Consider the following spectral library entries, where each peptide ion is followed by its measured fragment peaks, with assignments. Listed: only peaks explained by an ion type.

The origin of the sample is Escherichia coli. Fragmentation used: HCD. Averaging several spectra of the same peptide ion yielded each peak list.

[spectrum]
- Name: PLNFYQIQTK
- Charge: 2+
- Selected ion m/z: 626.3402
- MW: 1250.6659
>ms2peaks
101.072   201 immonium Q
120.082   194 immonium F
129.103   171 y1-H2O
136.077   120 immonium Y
183.150   999 a2
211.145   397 b2
248.162   134 y2
325.189   297 b3
358.212   105 y3-H2O
376.222   124 y3
489.303   185 y4
617.367   113 y5
780.431   207 y6
927.501   175 y7
1041.544   379 y8
1154.625   103 y9
Assignment confidence: almost certain

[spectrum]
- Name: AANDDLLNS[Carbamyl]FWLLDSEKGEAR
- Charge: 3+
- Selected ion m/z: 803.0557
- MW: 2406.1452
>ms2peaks
175.120   503 y1
246.159   611 y2
432.224   837 y4
560.321   224 y5
600.264   207 b6
696.326   181 b7-NH3
713.346   199 b7
776.394   413 y7
891.424   999 y8
1004.506   711 y9
1117.593   423 y10
1303.676   221 y11
Assignment confidence: almost certain

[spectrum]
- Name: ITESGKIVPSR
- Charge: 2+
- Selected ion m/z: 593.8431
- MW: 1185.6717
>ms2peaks
84.046   109 immonium E-H2O
84.082   272 immonium K-NH3
86.098   999 immonium L/I
102.056   138 immonium E
175.120   383 y1
186.126   74 int. GK
187.145   227 a2
197.130   204 b2-H2O
215.141   201 b2
300.158   106 b6-NH3++
326.174   98 b3-H2O
359.206   370 y3
422.260   197 y8++
458.275   251 y4
477.776   116 y9-H2O++
486.782   176 y9++
528.306   93 y10-H2O++
537.307   600 y10++
571.363   328 y5
584.839   101 precursor-H2O++
585.348   106 precursor-H2O++ 13C
699.459   72 y6
756.482   194 y7
843.511   255 y8
972.554   229 y9
1073.611   131 y10
Assignment confidence: almost certain